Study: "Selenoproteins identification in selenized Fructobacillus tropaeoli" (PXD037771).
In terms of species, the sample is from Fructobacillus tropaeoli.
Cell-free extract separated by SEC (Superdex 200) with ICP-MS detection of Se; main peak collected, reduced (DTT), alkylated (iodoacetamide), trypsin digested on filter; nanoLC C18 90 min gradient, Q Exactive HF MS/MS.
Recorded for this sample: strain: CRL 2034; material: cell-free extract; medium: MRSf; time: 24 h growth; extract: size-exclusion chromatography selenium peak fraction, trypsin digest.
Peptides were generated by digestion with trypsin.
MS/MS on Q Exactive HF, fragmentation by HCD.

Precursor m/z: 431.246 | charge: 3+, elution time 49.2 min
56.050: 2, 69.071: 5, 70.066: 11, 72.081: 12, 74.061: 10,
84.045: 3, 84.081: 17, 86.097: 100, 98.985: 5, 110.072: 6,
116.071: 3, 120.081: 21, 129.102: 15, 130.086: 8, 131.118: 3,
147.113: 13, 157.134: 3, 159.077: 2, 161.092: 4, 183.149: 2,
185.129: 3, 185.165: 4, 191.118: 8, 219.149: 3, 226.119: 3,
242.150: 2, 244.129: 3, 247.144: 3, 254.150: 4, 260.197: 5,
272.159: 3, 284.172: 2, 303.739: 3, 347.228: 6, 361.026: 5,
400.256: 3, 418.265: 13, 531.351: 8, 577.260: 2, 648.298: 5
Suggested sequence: AFDKDAIIASLK
Match probability: 0.99
Modified residues: none
Molecular formula: C59H98N14O18
Calculated mass: 1290.7184 Da
From protein: Large ribosomal subunit protein bL12 (rplL, A0A3F3H2B6)
Protein's organism: Fructobacillus tropaeoli
Observed mass: 1290.716 Da
Peaks accounted for: y1^2+ at 74.061 | immonium K-NH3 at 84.081 | immonium L/I at 86.097 | immonium F at 120.081 | y1-H2O at 129.102 | y1-NH3 at 130.086 | y1 at 147.113 | internal AI-CO at 157.134 | internal AS at 159.077 | internal AI at 185.129 | a2 at 191.118 | internal DK at 244.129 | internal IAS-H2O at 254.150 | y2 at 260.197 | internal IAS at 272.159 | y3 at 347.228 | y4-H2O at 400.256 | y4 at 418.265 | y5 at 531.351 | b5 at 577.260 | b6 at 648.298